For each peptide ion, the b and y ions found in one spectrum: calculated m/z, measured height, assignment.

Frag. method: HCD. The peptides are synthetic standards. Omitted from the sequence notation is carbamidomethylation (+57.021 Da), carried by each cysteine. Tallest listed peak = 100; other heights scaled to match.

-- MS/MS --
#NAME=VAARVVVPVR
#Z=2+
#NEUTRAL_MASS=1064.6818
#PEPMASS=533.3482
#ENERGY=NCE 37
# Mass	Int. %	Annotation
891.577	31	b9
792.509	6	b8
695.456	72	b7
668.445	50	y6
596.388	24	b6
569.377	38	y5
497.319	5	b5
483.814	6	y9²⁺
470.309	17	y4
448.295	7	y8²⁺
412.777	3	y7²⁺
398.251	14	b4
396.758	6	b8²⁺
371.240	25	y3
348.232	4	b7²⁺
298.698	4	b6²⁺
274.187	1	y2
242.150	6	b3
175.119	100	y1
171.113	26	b2

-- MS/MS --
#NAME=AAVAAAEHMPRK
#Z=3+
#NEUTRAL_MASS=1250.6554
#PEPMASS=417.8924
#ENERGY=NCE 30
# Mass	Int. %	Annotation
1010.520	4	y9
939.483	9	y8
868.446	10	y7
797.409	11	y6
668.366	24	y5
590.816	13	y11²⁺
555.298	56	y10²⁺
531.307	22	y4
505.764	100	y9²⁺
470.245	49	y8²⁺
434.727	23	y7²⁺
400.267	24	y3
399.208	6	y6²⁺
334.687	14	y5²⁺
313.187	4	b4
303.214	1	y2
242.150	16	b3
147.113	9	y1
143.081	31	b2

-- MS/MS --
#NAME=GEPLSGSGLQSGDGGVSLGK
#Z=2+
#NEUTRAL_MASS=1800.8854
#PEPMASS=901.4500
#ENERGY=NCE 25
# Mass	Int. %	Annotation
1598.766	3	b18
1405.692	16	y16
1398.650	2	b16
1318.660	13	y15
1261.638	6	y14
1174.606	8	y13
1117.585	3	y12
1013.490	2	b11
1004.501	13	y11
926.458	3	b10
876.442	10	y10
808.418	100	y18²⁺
798.399	5	b9
789.410	6	y9
703.350	6	y16²⁺
628.294	4	b7
617.362	12	y7
560.340	2	y6
484.240	10	b5
404.250	13	y4
397.208	5	b4
317.218	4	y3
284.124	7	b3
204.134	11	y2
187.071	2	b2

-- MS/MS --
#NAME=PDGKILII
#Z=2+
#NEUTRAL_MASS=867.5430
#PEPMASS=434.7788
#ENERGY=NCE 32
# Mass	Int. %	Annotation
771.497	13	y7
737.456	23	b7
656.471	7	y6
624.372	100	b6
511.287	70	b5
398.203	56	b4
369.231	14	b7²⁺
312.689	30	b6²⁺
270.108	9	b3
256.147	7	b5²⁺
245.186	34	y2
213.087	26	b2
132.102	45	y1